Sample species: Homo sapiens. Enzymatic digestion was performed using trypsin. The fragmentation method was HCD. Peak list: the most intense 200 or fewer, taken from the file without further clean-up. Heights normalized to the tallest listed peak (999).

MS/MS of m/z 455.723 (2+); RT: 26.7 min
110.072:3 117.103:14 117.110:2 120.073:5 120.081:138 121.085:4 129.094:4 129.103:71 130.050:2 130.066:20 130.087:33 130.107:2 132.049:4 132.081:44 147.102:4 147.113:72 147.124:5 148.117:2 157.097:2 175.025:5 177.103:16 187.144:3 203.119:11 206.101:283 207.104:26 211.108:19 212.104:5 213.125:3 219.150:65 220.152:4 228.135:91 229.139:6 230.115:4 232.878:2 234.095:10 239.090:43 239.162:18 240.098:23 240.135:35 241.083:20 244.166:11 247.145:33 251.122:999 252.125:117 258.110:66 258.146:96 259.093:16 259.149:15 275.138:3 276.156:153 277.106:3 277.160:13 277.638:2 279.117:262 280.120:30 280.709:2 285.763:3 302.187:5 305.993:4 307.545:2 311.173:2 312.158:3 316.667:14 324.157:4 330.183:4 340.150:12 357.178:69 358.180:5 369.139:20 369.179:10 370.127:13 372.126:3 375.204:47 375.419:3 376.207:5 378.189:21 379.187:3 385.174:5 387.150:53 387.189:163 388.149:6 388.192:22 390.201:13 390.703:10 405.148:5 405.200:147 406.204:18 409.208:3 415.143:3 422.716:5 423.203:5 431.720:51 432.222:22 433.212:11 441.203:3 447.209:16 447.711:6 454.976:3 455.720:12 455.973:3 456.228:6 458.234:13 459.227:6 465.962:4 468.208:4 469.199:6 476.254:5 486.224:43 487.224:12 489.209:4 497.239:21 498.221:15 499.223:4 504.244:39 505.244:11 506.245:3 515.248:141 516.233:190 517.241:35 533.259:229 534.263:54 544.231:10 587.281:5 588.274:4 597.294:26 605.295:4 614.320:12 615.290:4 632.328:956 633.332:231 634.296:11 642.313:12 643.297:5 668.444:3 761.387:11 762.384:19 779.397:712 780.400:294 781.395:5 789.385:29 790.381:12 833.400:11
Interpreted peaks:
* 120.081 = immonium F
* 121.085 = immonium F 13C
* 129.103 = y1-H2O
* 130.087 = y1-NH3
* 147.113 = y1
* 148.117 = y1 13C
* 219.150 = internal-FV-CO
* 220.152 = internal-FV-CO 13C
* 228.135 = internal-VQ
* 229.139 = internal-VQ 13C
* 230.115 = internal-QE-CO
* 240.098 = internal-QE-H2O
* 241.083 = internal-EE-H2O
* 247.145 = internal-FV
* 251.122 = a2
* 252.125 = a2 13C
* 258.110 = internal-QE
* 258.146 = y2-H2O
* 259.093 = internal-EE
* 259.149 = y2-H2O 13C
* 276.156 = y2
* 277.160 = y2 13C
* 279.117 = b2
* 280.120 = b2 13C
* 316.667 = y5^2+
* 357.178 = internal-VQE
* 358.180 = internal-VQE 13C
* 375.204 = internal-FVQ
* 376.207 = internal-FVQ 13C
* 378.189 = b3
* 387.150 = internal-QEE
* 387.189 = y3-H2O
* 388.192 = y3-H2O 13C
* 390.201 = y6^2+
* 390.703 = y6^2+ 13C
* 405.200 = y3
* 406.204 = y3 13C
* 447.209 = p-NH3^2+
* 447.711 = p-NH3^2+ 13C
* 455.720 = p^2+
* 486.224 = internal-VQEE
* 487.224 = internal-VQEE 13C
* 504.244 = internal-FVQE
* 505.244 = internal-FVQE 13C
* 506.245 = internal-FVQE 13C2
* 515.248 = y4-H2O
* 516.233 = y4-NH3
* 517.241 = y4-NH3 13C
* 533.259 = y4
* 534.263 = y4 13C
* 614.320 = y5-H2O
* 632.328 = y5
* 633.332 = y5 13C
* 761.387 = y6-H2O
* 779.397 = y6
* 780.400 = y6 13C
Candidates:
- MFVQEEK, probability 0.99
Mods: none
Molecular formula: C40H63N9O13S
Intensity explained: 85%
Cleavages seen: 6 of 6